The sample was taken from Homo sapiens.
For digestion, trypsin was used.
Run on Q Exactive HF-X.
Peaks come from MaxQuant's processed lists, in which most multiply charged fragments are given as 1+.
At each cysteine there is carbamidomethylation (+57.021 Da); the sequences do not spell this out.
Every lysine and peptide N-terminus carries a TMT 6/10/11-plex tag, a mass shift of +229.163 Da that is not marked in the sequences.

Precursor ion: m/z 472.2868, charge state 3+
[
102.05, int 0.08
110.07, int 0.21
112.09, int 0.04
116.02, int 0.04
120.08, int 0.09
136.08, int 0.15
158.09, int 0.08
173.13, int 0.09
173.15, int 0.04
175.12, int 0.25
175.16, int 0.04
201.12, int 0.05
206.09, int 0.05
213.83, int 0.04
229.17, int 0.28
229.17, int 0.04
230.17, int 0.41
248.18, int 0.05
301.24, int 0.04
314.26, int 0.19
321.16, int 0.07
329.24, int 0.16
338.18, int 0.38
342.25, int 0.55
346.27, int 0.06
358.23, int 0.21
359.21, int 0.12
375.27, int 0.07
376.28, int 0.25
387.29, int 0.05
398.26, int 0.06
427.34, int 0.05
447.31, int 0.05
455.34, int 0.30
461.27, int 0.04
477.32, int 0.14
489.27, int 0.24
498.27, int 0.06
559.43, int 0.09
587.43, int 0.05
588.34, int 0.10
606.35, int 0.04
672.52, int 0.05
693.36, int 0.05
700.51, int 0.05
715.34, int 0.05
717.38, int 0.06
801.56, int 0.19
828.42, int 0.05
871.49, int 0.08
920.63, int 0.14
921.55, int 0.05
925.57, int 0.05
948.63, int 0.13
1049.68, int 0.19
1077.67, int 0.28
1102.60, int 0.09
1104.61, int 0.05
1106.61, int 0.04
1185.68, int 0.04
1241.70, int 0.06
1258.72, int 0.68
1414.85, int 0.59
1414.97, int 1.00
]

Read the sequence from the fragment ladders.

A neutral mass of 1413.839 Da follows from the precursor at m/z 472.2868 with charge 3+.

y series, C-terminal residue first, counted from water plus a proton (19.018):
y1 175.12: +156.10 = R
y2 338.18: +163.06 = Y
y? 715.34: +377.16 = a gap, not read here
y? 828.42: +113.08 = L/I
Interval from the last y ion to the full peptide (MH+): 586.43 = K(+229.16) with the terminal +229.16

b ions: N-terminus first, starting mass one proton (1.007):
b1 587.43: +586.42 = K(+229.16) with the terminal +229.16
b2 700.51: +113.08 = L/I
b3 801.56: +101.05 = T
b4 948.63: +147.07 = F
b5 1077.67: +129.04 = E
Going from the last b ion to the whole peptide (MH+ minus water): 319.17 = a gap, perhaps R + Y

This spectrum was matched to KLTFEYR, which has a computed mass of 1413.839 Da. The mass differences alone cannot distinguish L from I.

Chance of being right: 0.99
Peak identities: imm E (102.05) | imm R-NH3 (112.09) | imm F (120.08) | imm Y (136.08) | y1-NH3 (158.09) | y1 (175.12) | cleaved tag (230.17) | y2-NH3 (321.16) | y2 (338.18) | b2-NH3++ (342.25) | a1 (559.43) | b1 (587.43) | a2 (672.52) | b2 (700.51) | y5 (715.34) | b3 (801.56) | y6 (828.42) | a4 (920.63) | b4 (948.63) | a5 (1049.68) | b5 (1077.67) | prec (1414.85)